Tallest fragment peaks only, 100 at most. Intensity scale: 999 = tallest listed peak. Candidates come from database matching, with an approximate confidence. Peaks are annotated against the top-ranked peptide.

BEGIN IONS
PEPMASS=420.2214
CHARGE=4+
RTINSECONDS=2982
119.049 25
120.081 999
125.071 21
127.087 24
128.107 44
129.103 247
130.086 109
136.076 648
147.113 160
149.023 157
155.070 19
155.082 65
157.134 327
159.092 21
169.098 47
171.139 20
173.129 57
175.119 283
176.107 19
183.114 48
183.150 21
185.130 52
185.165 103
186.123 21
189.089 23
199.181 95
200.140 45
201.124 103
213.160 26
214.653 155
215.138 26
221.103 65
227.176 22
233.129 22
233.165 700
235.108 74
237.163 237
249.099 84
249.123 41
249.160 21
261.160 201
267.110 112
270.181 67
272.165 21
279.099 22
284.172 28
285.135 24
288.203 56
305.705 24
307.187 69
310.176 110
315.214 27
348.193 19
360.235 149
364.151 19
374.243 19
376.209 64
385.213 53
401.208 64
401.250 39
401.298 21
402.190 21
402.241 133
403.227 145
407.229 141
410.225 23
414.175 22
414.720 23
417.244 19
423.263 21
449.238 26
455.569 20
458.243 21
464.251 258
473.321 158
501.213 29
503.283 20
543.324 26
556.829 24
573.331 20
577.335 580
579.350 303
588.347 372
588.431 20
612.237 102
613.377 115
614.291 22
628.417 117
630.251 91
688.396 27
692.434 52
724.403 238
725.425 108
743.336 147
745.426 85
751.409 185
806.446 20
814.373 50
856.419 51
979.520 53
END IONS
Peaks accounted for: 175.119 y1 +R; 360.235 y2 +K(cam); 473.321 y3 +I; 237.163 y3 2+; 588.347 y4 +D; 751.409 y5 +Y; 376.209 y5 2+; 979.520 y7 +DL; 455.569 y10 3+ +HFT; 185.130 b2 +AL; 814.373 b7; 157.134 a2; 364.151 int(FTD); 414.175 int(EHF); 120.081 Imm-F; 136.076 Imm-Y
Match: ALEHFTDLYDIK(cam)R
Conf.: probable, 90%
Theoretical neutral mass: 1676.8522 Da
Intensity explained: 35%
Cleavages seen: 9 of 12
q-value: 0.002
Residues whose order the peaks leave open: A1-L2, H4-T6

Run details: The study's record names Homo sapiens and Mus musculus. The study maps the composition of the excitatory synapse by proteomics of postsynaptic density (PSD) preparations from human iPSC-derived induced neurons and third-trimester fetal human cortex. It also maps the interactors of the neurodevelopmental disorder proteins CUL3 and DDX3X by immunoprecipitation from adult mouse cortex, with IgG as control. Sample conditions: strain: hiPSC-derived induced neurons; material: induced neurons; time: 3 weeks; extract: postsynaptic density fraction. Proteins were digested with trypsin. These are HCD spectra acquired on Q Exactive.